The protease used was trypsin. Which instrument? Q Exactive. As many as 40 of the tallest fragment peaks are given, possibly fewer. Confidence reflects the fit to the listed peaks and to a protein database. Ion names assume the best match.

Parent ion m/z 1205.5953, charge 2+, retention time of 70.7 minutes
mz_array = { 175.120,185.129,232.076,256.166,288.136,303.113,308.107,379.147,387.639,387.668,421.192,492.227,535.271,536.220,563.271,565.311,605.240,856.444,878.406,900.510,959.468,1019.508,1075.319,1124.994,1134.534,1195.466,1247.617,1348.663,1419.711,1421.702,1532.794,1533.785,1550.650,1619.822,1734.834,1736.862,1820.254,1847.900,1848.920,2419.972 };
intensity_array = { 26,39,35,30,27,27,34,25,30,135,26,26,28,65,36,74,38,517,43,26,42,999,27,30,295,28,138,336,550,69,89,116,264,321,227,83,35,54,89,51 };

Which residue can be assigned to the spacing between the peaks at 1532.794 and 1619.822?
A residue mass of 87.032, that of serine (S), matches the observed gap of 87.028.

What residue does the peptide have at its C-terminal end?
R, that is, arginine.

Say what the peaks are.
175.120 = y1+ | 565.311 = y5+ | 856.444 = y8+ | 1019.508 = y9+ | 1134.534 = y10+ | 1247.617 = y11+ | 1348.663 = y12+ | 1419.711 = y13+ | 1532.794 = y14+ | 1619.822 = y15+ | 1734.834 = y16+ | 185.129 = b2+ | 256.166 = b3+ | 563.271 = b5+ | 878.406 = b8+ | 535.271 = a5+ | 232.076 = internal-AC[Carbamidomethyl] | 303.113 = internal-AAC[Carbamidomethyl] | 308.107 = internal-C[Carbamidomethyl]F | 379.147 = internal-AC[Carbamidomethyl]F | 421.192 = internal-C[Carbamidomethyl]FL | 492.227 = internal-AC[Carbamidomethyl]FL | 536.220 = internal-C[Carbamidomethyl]FLD | 1533.785 = y14+ isotope

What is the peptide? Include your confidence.
#1 LAAC[Carbamidomethyl]FLDSLATLDYPGHGYGIR (confidence 99%)

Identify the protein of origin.
Alpha-1,4 glucan phosphorylase (glgP, A0A0B7H314, Treponema phagedenis), residues 121 to 142; it is shared, with other genes numbering 5.

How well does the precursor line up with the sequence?
Computed m/z 1205.5966, giving -1.1 ppm error.

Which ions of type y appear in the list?
y1, y5, y8, y9, y10, y11, y12, y13, y14, y15 and y16.

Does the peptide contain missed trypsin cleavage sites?
No site was missed.